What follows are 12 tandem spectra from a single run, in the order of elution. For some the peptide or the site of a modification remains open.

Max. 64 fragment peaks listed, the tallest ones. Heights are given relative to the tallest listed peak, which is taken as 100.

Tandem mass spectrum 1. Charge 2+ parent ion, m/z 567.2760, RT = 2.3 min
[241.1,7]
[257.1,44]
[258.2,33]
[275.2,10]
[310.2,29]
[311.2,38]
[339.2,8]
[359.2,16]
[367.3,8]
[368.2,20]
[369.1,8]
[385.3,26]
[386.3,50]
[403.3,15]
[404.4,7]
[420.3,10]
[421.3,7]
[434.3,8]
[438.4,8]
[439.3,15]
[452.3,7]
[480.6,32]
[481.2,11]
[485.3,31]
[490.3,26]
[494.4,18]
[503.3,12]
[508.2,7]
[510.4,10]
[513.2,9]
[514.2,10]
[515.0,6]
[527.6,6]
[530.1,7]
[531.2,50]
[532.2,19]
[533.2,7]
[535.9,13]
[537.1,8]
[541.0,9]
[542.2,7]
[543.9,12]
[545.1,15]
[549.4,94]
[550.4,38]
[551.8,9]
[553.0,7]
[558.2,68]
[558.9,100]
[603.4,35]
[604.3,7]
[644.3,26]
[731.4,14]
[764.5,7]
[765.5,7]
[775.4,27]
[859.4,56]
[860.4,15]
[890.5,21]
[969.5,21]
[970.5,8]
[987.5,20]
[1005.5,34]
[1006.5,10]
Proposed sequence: KDDGDISKQQ
Conf.: secure, 99%
Lower-ranked matches: none
Calculated monoisotopic mass: 1132.5360 Da | Precursor error: +1.2 ppm | Protein: Glycoprotein integral membrane protein 1 (GINM1, Q9NU53) | Position in protein: 51-60 | Measured neutral mass: 1132.537 Da
Peak annotations:
257.1: y2-H2O
275.2: y2
359.2: b3
385.3: y3-H2O
386.3: y3-NH3
403.3: y3
490.3: y4
494.4: b9++ or y9-H2O++
513.2: b5-H2O
514.2: b5-NH3
531.2: b5
532.2: b5 iso1
558.2: precursor-H2O++
603.4: y5
604.3: y5 iso1
644.3: b6
731.4: b7
775.4: y7
859.4: b8
860.4: b8 iso1
890.5: y8
969.5: b9-H2O
970.5: b9-H2O iso1
987.5: b9
1005.5: y9
1006.5: y9 iso1

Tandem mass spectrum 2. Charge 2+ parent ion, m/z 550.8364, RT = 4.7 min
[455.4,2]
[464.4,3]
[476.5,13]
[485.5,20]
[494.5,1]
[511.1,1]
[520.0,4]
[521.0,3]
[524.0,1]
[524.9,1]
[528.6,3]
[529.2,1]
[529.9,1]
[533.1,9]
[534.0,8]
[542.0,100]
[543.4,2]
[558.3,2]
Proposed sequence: RTGKDRVRL
Conf.: favoured, 65%
Lower-ranked matches: none
Measured neutral mass: 1099.658 Da
Peak annotations:
485.5: b8++
542.0: precursor-H2O++
543.4: y4

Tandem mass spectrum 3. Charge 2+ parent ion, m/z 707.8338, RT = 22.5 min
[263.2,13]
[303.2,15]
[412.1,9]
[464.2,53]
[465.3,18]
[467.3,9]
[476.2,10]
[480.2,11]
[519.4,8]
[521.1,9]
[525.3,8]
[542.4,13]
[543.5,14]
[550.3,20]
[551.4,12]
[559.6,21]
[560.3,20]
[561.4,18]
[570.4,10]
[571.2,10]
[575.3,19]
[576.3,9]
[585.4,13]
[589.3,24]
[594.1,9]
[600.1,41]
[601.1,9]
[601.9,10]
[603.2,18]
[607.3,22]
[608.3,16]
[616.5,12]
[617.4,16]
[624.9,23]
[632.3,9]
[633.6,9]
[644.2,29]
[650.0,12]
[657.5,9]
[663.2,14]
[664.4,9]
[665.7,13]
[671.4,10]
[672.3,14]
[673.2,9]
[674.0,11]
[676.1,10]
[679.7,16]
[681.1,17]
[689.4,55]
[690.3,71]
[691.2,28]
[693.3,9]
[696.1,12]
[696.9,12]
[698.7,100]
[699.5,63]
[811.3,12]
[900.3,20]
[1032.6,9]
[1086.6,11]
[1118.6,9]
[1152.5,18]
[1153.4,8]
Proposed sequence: RIKSGNEN[Deamidated]GEFY
Conf.: outside chance, 30%
Lower-ranked matches: RIKSGN[Deamidated]ENGEFY, outside chance, 15%
The doubt is over which residue is modified.
Measured neutral mass: 1413.653 Da
Peak annotations for the first candidate:
467.3: b4-H2O
525.3: b5-NH3
542.4: b5
698.7: precursor-H2O++
900.3: b8
1086.6: b10

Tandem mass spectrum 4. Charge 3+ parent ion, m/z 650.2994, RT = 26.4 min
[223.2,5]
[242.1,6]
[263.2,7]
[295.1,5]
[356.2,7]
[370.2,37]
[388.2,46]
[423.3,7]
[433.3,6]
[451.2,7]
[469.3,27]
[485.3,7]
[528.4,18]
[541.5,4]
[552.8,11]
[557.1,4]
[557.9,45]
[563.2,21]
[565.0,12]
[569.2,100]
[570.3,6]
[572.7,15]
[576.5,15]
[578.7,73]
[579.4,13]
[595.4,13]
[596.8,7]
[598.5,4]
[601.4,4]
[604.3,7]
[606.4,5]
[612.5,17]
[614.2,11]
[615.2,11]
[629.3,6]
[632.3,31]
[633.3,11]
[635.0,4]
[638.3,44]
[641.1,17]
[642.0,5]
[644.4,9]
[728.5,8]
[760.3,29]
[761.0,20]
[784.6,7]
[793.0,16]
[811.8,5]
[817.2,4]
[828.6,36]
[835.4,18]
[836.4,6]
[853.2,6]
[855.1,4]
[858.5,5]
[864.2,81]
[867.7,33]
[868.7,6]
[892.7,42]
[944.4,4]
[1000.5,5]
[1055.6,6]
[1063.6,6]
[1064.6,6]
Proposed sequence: RGNVAGDSKNDPPM[Oxidation]EAAGF
Conf.: secure, 98%
Lower-ranked matches: none
Calculated monoisotopic mass: 1947.8745 Da | Precursor error: +1.0 ppm | Measured neutral mass: 1947.876 Da
Peak annotations:
223.2: y2
552.8: b16+++
557.9: b11++
576.5: b17+++
595.4: b18+++
596.8: y11++
606.4: b12++
641.1: y6
642.0: y6 iso1
644.4: precursor-H2O+++
728.5: b14++
793.0: b15++
828.6: b16++
835.4: y8
836.4: y8 iso1
864.2: b17++
892.7: b18++

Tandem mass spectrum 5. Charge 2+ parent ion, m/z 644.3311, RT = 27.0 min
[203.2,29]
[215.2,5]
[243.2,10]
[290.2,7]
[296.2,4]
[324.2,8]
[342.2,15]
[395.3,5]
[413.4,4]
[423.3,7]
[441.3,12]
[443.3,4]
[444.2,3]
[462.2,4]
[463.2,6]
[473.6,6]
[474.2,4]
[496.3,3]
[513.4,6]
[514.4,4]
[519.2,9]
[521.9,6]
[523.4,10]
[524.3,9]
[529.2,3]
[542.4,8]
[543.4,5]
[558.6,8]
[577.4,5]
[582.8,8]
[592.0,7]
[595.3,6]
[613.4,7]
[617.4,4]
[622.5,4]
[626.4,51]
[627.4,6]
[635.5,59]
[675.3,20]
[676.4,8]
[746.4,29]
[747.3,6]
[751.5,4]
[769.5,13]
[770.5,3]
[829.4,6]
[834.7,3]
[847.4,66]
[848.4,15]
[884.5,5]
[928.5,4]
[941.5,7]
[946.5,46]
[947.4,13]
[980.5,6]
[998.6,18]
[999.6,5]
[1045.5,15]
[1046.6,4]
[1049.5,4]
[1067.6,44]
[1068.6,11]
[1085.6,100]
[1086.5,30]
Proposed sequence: ELVVTARDGGSPS
Conf.: secure, 99%
Lower-ranked matches: none
Calculated monoisotopic mass: 1286.6466 Da | Precursor error: +0.8 ppm | Measured neutral mass: 1286.648 Da
Peak annotations:
203.2: y2
215.2: a2
243.2: b2
290.2: y3
324.2: b3-H2O
342.2: b3
413.4: a4
423.3: b4-H2O
441.3: b4
519.2: y6
523.4: y11++
542.4: b5
595.3: b6-H2O
613.4: b6
635.5: precursor-H2O++
675.3: y7
676.4: y7 iso1
746.4: y8
747.3: y8 iso1
751.5: b7-H2O
769.5: b7
770.5: b7 iso1
829.4: y9-H2O
847.4: y9
848.4: y9 iso1
884.5: b8
928.5: y10-H2O
941.5: b9
946.5: y10
947.4: y10 iso1
980.5: b10-H2O
998.6: b10
999.6: b10 iso1
1045.5: y11
1046.6: y11 iso1
1067.6: b11-H2O
1085.6: b11
1086.5: b11 iso1

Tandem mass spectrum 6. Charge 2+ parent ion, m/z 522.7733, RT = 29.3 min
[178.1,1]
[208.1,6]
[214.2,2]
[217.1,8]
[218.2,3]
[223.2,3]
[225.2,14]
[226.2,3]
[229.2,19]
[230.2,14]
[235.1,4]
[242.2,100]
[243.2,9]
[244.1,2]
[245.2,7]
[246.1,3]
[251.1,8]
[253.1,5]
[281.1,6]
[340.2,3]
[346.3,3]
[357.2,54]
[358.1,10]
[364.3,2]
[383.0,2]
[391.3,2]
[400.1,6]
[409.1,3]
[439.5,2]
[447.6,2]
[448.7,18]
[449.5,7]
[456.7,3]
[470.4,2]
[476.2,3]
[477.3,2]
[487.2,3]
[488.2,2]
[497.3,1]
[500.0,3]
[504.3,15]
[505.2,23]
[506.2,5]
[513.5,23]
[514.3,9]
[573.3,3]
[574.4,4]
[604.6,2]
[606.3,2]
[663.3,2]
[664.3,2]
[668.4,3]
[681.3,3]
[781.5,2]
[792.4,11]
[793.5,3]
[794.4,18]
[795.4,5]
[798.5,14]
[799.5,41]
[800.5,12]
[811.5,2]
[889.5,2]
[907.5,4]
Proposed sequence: HLIQNWPH
Conf.: probable, 90%
Lower-ranked matches: none
Calculated monoisotopic mass: 1043.5301 Da | Precursor error: +1.9 ppm | Protein: Peptidoglycan recognition protein 1 (PGLYRP1, O75594) | Position in protein: 185-192 | Measured neutral mass: 1043.532 Da
Peak annotations:
223.2: a2
235.1: y2-H2O
251.1: b2
253.1: y2
346.3: b3-H2O
364.3: b3
606.3: b5
664.3: y5-NH3
681.3: y5
792.4: b6
793.5: b6 iso1
794.4: y6
795.4: y6 iso1
907.5: y7

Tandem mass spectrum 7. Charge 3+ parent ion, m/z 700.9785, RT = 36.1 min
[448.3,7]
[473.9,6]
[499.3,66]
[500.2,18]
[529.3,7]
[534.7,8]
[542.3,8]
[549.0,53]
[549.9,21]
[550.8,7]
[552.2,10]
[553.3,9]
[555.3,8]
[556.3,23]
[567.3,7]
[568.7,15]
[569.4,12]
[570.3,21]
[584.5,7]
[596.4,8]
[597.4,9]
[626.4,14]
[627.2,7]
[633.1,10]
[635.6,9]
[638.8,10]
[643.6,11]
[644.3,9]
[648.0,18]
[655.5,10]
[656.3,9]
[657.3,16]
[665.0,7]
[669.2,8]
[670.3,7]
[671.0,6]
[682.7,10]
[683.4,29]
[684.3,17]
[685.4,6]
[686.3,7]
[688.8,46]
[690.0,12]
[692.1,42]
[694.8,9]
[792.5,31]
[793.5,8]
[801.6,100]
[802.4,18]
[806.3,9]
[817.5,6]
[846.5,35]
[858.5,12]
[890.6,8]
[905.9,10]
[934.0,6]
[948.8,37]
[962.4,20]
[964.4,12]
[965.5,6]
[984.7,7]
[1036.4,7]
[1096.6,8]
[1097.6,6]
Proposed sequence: ARGVDPPPC[Carbamidomethyl]DAGTDQDSRW as its M+1 isotope
Conf.: probable, 95%
Lower-ranked matches: none
Calculated monoisotopic mass: 2098.9127 Da | Protein: Transmembrane 7 superfamily member 3 (TM7SF3, Q9NS93) | Position in protein: 172-190 | Measured neutral mass: 2099.914 Da (M+1 peak)
Peak annotations:
448.3: y3
499.3: b5
500.2: b5 iso1
568.7: b11++
596.4: b6
597.4: b12++
648.0: b13++
694.8: precursor-H2O+++
792.5: y14-H2O++
801.6: y14++
806.3: y6
948.8: b18++
964.4: y8
965.5: y8 iso1

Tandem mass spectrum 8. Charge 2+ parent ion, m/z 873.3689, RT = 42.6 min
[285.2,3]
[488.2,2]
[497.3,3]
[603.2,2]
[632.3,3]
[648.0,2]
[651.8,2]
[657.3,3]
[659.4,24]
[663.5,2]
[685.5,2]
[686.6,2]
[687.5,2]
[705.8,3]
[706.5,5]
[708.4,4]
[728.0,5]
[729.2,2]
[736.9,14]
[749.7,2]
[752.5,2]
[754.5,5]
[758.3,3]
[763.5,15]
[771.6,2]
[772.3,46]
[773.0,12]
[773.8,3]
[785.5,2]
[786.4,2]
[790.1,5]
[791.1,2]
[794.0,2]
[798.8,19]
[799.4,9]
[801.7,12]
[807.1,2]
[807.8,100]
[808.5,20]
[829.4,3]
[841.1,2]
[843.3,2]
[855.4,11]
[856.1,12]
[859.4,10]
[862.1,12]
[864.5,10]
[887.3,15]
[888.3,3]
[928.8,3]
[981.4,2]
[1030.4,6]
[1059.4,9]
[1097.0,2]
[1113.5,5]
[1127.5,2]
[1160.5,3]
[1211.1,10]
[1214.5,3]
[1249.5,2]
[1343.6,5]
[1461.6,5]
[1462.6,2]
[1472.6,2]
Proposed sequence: RQPN[Deamidated]C[Carbamidomethyl]DDPETEEAAL
Conf.: probable, 95%
Lower-ranked matches: none
Calculated monoisotopic mass: 1744.7210 Da | Precursor error: +1.3 ppm | Protein: Alpha-2-HS-glycoprotein (AHSG, P02765) | Position in protein: 28-42 | Measured neutral mass: 1744.723 Da
Peak annotations:
285.2: b2
497.3: b4
657.3: b5
736.9: b12++
763.5: b13-H2O++
772.3: b6
798.8: b14-H2O++
807.8: b14++
859.4: y8
864.5: precursor-H2O++
887.3: b7
888.3: b7 iso1
1113.5: b9
1214.5: b10
1249.5: y11
1343.6: b11
1461.6: y13
1462.6: y13 iso1
1472.6: b12

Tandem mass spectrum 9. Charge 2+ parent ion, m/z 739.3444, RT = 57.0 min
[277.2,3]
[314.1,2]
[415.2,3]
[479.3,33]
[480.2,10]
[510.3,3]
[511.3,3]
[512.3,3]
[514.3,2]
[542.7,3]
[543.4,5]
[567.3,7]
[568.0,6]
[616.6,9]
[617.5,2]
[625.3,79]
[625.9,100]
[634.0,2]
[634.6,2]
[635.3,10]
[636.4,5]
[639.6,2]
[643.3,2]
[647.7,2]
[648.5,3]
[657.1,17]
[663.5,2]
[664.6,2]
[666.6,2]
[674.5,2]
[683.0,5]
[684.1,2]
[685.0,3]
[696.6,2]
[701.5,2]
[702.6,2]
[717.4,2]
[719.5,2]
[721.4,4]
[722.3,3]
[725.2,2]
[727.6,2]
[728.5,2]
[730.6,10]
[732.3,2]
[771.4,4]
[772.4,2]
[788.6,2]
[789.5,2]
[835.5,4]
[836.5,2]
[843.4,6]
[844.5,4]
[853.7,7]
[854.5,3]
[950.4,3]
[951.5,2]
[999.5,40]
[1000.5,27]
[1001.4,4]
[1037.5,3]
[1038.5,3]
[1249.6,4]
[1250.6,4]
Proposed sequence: LDPDSN[Deamidated]VTRPSEF
Conf.: secure, 98%
Lower-ranked matches: none
Calculated monoisotopic mass: 1476.6733 Da | Precursor error: +0.7 ppm | Protein: Aminopeptidase N (ANPEP, P15144) | Position in protein: 568-580 | Measured neutral mass: 1476.674 Da
Peak annotations:
277.2: y2-H2O
479.3: y4
480.2: y4 iso1
616.6: y11-H2O++
625.3: y11++
635.3: y5
636.4: y5 iso1
643.3: b6
657.1: b12++
730.6: precursor-H2O++
835.5: y7
836.5: y7 iso1
843.4: b8
950.4: y8
951.5: y8 iso1
999.5: b9
1000.5: b9 iso1
1037.5: y9
1249.6: y11

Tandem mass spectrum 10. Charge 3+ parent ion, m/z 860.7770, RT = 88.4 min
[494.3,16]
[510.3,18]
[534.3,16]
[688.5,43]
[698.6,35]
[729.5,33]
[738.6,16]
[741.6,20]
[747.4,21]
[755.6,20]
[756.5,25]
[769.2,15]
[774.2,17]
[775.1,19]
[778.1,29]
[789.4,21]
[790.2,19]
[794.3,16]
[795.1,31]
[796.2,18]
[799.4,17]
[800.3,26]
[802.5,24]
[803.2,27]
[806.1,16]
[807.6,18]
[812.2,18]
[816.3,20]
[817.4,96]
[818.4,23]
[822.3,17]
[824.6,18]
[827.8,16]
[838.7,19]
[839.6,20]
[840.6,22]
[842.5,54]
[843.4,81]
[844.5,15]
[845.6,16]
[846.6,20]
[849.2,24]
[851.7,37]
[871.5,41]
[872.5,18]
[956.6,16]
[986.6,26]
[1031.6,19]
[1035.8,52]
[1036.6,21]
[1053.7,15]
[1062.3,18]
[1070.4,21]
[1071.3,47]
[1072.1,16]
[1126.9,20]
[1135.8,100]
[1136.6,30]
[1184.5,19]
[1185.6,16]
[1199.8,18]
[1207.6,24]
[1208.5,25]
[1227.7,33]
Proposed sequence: DKLRKDDPVTNLNNAFEVAEKY as its M+1 isotope
Conf.: secure, 99%
Lower-ranked matches: none
Calculated monoisotopic mass: 2578.3027 Da | Protein: Alpha-actinin-4 (ACTN4, O43707) | Position in protein: 213-234 | Measured neutral mass: 2579.309 Da (M+1 peak)
Peak annotations:
510.3: y4
534.3: b9++
698.6: b12++
755.6: b13++
756.5: b6
871.5: b7
872.5: b7 iso1
956.6: y8
1035.8: b18++
1070.4: y9
1071.3: b19++
1135.8: b20++
1184.5: y10
1185.6: y10 iso1
1199.8: b21++

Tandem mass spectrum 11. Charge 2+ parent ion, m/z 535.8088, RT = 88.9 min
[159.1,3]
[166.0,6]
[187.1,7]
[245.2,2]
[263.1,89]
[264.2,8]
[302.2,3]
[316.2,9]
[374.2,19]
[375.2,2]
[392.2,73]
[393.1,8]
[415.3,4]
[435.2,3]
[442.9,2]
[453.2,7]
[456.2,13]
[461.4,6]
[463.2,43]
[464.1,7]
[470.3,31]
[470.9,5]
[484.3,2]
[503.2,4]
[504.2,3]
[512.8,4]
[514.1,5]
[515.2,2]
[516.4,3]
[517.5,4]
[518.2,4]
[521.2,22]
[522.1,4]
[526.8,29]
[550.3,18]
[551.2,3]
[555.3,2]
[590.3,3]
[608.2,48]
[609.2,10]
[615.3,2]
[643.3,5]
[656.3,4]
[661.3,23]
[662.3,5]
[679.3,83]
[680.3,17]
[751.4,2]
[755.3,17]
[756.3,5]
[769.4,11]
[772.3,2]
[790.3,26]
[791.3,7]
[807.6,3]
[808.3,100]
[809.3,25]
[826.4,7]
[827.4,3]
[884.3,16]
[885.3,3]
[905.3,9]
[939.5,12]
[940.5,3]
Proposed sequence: DPDKVTIGLL
Conf.: secure, 99%
Lower-ranked matches: none
Calculated monoisotopic mass: 1069.6019 Da | Precursor error: +1.0 ppm | Protein: Inter-alpha-trypsin inhibitor heavy chain H4 (ITIH4, Q14624) | Position in protein: 839-848 | Measured neutral mass: 1069.603 Da
Peak annotations:
245.2: y2
302.2: y3
415.3: y4
456.2: b4
470.3: b9++
516.4: y5
526.8: precursor-H2O++
555.3: b5
615.3: y6
656.3: b6
751.4: b7-H2O
769.4: b7
808.3: b8-H2O
809.3: b8-H2O iso1
826.4: b8
827.4: b8 iso1
939.5: b9
940.5: b9 iso1

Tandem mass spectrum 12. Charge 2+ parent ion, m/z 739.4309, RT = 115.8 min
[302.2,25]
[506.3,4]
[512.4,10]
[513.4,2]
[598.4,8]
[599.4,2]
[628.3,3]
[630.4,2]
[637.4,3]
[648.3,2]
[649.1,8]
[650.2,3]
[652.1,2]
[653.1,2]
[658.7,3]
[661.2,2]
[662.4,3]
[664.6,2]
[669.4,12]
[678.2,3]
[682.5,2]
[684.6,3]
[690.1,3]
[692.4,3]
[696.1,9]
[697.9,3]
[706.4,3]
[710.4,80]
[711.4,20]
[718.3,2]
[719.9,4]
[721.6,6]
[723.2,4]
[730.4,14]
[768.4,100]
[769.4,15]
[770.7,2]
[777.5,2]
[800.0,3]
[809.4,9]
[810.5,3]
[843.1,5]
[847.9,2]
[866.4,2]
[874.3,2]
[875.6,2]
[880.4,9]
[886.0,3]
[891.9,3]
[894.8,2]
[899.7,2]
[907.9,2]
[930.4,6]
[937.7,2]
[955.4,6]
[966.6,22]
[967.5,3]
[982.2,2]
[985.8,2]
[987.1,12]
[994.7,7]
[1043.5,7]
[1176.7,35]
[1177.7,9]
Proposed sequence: TGARIVAVPTPLPW
Conf.: probable, 90%
Lower-ranked matches: none
Calculated monoisotopic mass: 1476.8453 Da | Precursor error: +1.3 ppm | Protein: Leucine-rich repeat-containing protein 15 (LRRC15, Q8TF66) | Position in protein: 40-53 | Measured neutral mass: 1476.847 Da
Peak annotations:
302.2: y2
512.4: y4
513.4: y4 iso1
598.4: b6
599.4: b6 iso1
669.4: b7
692.4: y6-H2O
710.4: y6
711.4: y6 iso1
730.4: precursor-H2O++
768.4: b8
769.4: b8 iso1
809.4: y7
810.5: y7 iso1
880.4: y8
966.6: b10
967.5: b10 iso1
1176.7: b12
1177.7: b12 iso1

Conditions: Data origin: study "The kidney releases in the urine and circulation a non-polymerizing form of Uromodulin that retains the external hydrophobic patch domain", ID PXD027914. The biological material was derived from Homo sapiens. Proteolytic enzyme: chymotrypsin. Peptide fragmentation: CID. Fragment m/z values are accurate only to about 0.5.